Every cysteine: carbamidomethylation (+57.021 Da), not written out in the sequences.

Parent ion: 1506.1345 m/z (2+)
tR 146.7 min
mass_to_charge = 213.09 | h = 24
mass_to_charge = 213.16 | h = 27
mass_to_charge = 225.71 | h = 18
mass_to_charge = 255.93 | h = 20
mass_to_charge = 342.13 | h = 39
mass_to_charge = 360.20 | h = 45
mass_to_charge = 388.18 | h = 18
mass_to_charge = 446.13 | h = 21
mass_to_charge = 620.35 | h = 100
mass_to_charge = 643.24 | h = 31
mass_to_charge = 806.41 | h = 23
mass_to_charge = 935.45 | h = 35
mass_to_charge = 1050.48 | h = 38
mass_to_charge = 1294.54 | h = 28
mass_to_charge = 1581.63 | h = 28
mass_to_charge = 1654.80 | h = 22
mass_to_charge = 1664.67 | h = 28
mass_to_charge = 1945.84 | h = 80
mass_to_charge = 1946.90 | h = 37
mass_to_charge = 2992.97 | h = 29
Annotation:
- 620.35: y5
- 806.41: y7 +AD
- 935.45: y8 +E
- 1050.48: y9 +D
- 1294.54: y11 +ED
- 1581.63: y14 +GDD
- 213.16: b2 +VL
- 360.20: b3 +M[+15.9949]
- 1945.84: y18-64
- 213.09: int. PD
- 342.13: int. PDE
- 643.24: int. PDEWD
ID: VLM[+15.9949]PDEWDPALM[+15.9949]GDDEDDEADFINAR (0.85)
Modifications: oxidation on M3 and oxidation on M12
Elemental formula: C127H187N31O50S2
Calculated monoisotopic mass: 3010.2484 Da
Share of listed intensity explained: 72%
Bond coverage: 8 of 25
Protein: Nucleoside diphosphate kinase 6 (CHLRE_16g654300v5, Q69B19)
Position in protein: 202-227
Protein's organism: Chlamydomonas reinhardtii
Residues whose order the peaks leave open: V1-L2, P4-M12, G13-D15, E16-D17, A20-D21, F22-R26

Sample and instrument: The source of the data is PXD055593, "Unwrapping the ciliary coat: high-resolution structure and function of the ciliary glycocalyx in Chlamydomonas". Sample source (organism): Chlamydomonas reinhardtii. Conditions of this sample: strain: M32; genotype: wild type; material: isolated cilia. Protease for the digest: trypsin. These are HCD spectra acquired on Q Exactive HF.